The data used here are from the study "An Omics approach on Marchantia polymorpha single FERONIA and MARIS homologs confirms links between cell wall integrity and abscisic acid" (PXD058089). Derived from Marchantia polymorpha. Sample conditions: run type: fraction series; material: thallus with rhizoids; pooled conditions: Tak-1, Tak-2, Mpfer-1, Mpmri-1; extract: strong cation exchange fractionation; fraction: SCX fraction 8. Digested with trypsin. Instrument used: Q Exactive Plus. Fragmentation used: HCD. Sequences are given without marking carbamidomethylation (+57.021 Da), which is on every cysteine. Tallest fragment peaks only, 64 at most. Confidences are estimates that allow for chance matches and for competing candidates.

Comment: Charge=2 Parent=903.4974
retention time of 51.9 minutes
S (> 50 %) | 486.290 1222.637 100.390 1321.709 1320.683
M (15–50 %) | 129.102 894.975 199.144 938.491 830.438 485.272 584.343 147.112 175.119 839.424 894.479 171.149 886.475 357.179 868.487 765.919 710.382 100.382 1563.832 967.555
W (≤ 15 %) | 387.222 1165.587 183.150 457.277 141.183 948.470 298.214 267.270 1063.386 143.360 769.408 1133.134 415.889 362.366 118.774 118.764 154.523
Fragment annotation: y1 at 147.112 | y4 at 486.290 | y6 at 710.382 | y7 at 839.424 | y8 at 938.491 | y11 at 1222.637 | y12 at 1321.709 | y14 at 1563.832 | b4 at 485.272 | b5 at 584.343 | b8 at 868.487 | b9 at 967.555 | b12 at 1320.683 | b14²⁺ at 765.919 | b15²⁺ at 830.438 | y1-H2O at 129.102 | a4 at 457.277 | p-H2O²⁺ at 894.479 | p-NH3²⁺ at 894.975 | internal VV-CO at 171.149 | internal VV at 199.144 | internal NEI at 357.179
Putative IDs:
  KNEIVGQVVESHPLEK (probable)
Elemental formula: C79H132N22O26
Bonds covered: 9 of 15
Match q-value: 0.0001
Protein match: Uncharacterized protein (AXG93_2265s1120, A0A176WDM4)
Location: 219-234
Protein's organism: Marchantia polymorpha
Measured neutral mass: 1804.980 Da
Order taken from the database: K1-N2, E3-I4, G6-V8, S11-H12, P13-L14